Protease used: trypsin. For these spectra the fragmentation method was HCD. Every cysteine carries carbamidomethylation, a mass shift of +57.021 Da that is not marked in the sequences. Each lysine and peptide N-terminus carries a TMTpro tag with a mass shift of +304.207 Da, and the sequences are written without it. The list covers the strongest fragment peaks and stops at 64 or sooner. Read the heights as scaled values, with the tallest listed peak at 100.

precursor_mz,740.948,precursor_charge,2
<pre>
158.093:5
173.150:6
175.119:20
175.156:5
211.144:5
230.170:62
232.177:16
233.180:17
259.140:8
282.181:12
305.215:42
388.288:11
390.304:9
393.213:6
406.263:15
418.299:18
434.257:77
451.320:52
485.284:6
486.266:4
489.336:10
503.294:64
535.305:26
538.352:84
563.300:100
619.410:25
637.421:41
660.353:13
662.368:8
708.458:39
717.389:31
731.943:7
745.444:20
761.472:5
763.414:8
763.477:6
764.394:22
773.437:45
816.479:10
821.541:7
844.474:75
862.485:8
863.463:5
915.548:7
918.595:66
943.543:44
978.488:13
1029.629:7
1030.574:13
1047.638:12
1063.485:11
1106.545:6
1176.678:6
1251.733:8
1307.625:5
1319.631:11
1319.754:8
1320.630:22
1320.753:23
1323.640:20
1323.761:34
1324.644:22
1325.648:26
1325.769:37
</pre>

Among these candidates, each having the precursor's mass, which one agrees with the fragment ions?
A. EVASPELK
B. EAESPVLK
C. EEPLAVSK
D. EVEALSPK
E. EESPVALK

C; EEPLAVSK. Series b and y, matched ions: 4 for A, 4 for B, 14 for C, 5 for D and 6 for E.

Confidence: firm
Interpreted peaks: PL internal (211.144); PLA internal (282.181); cleaved tag (305.215); a1 (406.263); b1 (434.257); y1 (451.320); a2 (535.305); y2 (538.352); b2 (563.300); y3-H2O (619.410); y3 (637.421); b3 (660.353); y4 (708.458); precursor-H2O²⁺ (731.943); a4 (745.444); b4 (773.437); a5 (816.479); y5 (821.541); b5 (844.474); a6 (915.548); y6 (918.595); b6 (943.543); y7-H2O (1029.629); b7 (1030.574); y7 (1047.638)
Likely interfering peptide: LACDVDQVTR [z=2] - y1 (175.119); b2 (489.336); y4 (503.294); y6 (717.389); b4 (764.394); b5 (863.463); b6 (978.488); y9 (1063.485); b7 (1106.545)